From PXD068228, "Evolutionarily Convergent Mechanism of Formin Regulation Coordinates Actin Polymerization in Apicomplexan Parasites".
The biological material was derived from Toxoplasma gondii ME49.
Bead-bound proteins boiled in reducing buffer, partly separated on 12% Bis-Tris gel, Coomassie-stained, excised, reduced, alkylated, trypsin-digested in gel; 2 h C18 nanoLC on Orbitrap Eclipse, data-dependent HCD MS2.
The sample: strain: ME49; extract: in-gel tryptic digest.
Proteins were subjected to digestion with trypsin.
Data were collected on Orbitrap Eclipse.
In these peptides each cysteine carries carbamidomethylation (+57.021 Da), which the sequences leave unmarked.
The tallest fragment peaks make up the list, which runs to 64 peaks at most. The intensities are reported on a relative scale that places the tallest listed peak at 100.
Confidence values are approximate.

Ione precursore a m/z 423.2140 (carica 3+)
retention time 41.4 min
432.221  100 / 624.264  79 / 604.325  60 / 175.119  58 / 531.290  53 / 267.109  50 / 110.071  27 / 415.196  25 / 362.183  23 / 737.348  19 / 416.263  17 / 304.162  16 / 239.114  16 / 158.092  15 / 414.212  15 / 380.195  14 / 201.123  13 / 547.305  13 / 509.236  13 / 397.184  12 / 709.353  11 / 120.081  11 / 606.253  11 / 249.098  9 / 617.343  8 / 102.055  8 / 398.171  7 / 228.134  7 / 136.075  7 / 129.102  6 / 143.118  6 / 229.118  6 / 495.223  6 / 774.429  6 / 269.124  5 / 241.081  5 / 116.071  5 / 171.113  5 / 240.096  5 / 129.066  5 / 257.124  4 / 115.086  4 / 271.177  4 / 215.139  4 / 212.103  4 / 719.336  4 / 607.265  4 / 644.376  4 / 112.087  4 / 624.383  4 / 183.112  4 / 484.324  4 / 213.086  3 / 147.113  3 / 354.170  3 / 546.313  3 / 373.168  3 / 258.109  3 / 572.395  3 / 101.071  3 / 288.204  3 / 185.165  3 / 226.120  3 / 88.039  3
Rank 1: HELEDLVQER, near certain
Monoisotopic mass: 1266.6204 Da
Mass error: -0.2 ppm
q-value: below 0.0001
From protein: Microtubule-binding protein (TGME49_249990, A0A125YQ73)
Organism: Toxoplasma gondii
Order not shown by the fragments: H1-E2
Identified fragments: 88.039 imm D; 101.071 imm Q; 102.055 imm E; 110.071 imm H; 112.087 imm R-NH3; 158.092 y1-NH3; 175.119 y1; 201.123 DL-CO internal; 228.134 VQ internal; 229.118 DL internal; 239.114 a2; 240.096 QE-H2O internal; 249.098 b2-H2O; 258.109 QE internal; 267.109 b2; 304.162 y2; 362.183 b3-H2O; 380.195 b3; 414.212 y3-H2O; 415.196 y3-NH3; 432.221 y3; 509.236 b4; 531.290 y4; 606.253 b5-H2O; 624.264 b5; 644.376 y5; 709.353 a6; 719.336 b6-H2O; 737.348 b6